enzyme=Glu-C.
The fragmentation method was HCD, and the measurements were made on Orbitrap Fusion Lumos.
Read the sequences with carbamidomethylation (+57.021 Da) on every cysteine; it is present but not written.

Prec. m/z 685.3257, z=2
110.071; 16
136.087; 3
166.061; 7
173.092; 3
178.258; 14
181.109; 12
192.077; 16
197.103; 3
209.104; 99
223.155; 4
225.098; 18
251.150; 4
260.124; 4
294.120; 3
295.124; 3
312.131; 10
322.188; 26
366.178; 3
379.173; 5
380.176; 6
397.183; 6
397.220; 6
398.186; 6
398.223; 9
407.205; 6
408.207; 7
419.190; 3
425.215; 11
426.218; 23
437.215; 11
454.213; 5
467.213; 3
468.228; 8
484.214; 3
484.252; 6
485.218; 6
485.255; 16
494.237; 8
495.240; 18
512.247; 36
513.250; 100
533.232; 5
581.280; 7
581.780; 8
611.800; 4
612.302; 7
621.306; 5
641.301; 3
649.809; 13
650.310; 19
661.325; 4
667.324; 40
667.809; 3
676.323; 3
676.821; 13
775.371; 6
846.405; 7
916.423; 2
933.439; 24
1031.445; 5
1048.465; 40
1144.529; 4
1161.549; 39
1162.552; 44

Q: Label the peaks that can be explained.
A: 110.071 = imm. H | 181.109 = a2 | 209.104 = b2 | 223.155 = int(HI-28) | 251.150 = int(HI) | 322.188 = b3 | 366.178 = int(HID) | 419.190 = y3 | 437.215 = b4 | 533.232 = y4 | 581.280 = y10^2 | 581.780 = y10^2+i | 611.800 = b11^2 | 641.301 = y11-17^2 | 649.809 = y11^2 | 650.310 = y11^2+i | 661.325 = y5 | 676.323 = precursor-18^2 | 676.821 = precursor-17^2 | 775.371 = y6 | 846.405 = y7 | 933.439 = y8 | 1031.445 = y9-17 | 1048.465 = y9 | 1144.529 = y10-17 | 1161.549 = y10 | 1162.552 = y10+i

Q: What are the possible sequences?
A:
  AHIDSANKNRDE - almost certain, 99%

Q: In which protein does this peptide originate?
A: Myosin-9 (MYH9, P35579), residues 1624 to 1635.